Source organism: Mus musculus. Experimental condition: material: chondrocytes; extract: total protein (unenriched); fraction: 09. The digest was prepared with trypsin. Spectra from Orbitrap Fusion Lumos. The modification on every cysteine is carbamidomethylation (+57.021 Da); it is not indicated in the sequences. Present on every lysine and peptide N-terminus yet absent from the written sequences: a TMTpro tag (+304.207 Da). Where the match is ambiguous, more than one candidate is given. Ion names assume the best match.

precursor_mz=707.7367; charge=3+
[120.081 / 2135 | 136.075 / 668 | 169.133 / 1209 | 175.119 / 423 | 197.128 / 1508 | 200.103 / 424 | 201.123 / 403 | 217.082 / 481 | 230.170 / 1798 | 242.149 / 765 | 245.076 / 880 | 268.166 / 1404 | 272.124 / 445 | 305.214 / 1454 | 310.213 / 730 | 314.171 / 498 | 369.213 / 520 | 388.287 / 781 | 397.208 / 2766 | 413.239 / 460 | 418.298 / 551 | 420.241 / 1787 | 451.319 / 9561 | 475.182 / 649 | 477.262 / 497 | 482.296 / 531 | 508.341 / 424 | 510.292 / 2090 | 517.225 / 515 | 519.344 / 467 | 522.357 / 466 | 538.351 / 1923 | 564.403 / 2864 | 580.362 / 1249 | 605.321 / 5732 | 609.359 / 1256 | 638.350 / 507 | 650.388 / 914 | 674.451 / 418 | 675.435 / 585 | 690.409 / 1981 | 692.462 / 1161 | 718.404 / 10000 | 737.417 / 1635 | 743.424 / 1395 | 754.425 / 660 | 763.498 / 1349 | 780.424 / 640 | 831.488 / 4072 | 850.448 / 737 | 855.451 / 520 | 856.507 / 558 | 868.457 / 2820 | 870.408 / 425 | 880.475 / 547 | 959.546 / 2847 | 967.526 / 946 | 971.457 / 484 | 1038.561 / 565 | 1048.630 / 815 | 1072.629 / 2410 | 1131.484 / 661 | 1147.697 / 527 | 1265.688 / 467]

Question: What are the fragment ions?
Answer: {"y1": 451.319, "b5": 868.457, "y4-NH3++": 420.241, "b4": 737.417, "cleaved tag": 305.214, "y3": 743.424, "y2": 580.362, "b6": 967.526, "b3": 650.388, "b5-H2O": 850.448, "imm. Y": 136.075, "b7": 1038.561, "y4": 856.507, "b9": 1265.688, "b2": 519.344}

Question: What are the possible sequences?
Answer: TLMSMVANLLYEK - 0.98

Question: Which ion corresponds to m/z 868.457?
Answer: That peak, m/z 868.457, is b5: the first 5 residues (TLMSM), charge 1+.

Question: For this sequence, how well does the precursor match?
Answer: Against the calculated m/z of 707.7363, the error is +0.6 ppm.

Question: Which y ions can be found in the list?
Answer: y1, y2, y3 and y4.

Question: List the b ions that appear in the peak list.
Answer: b2, b3, b4, b5, b6, b7 and b9.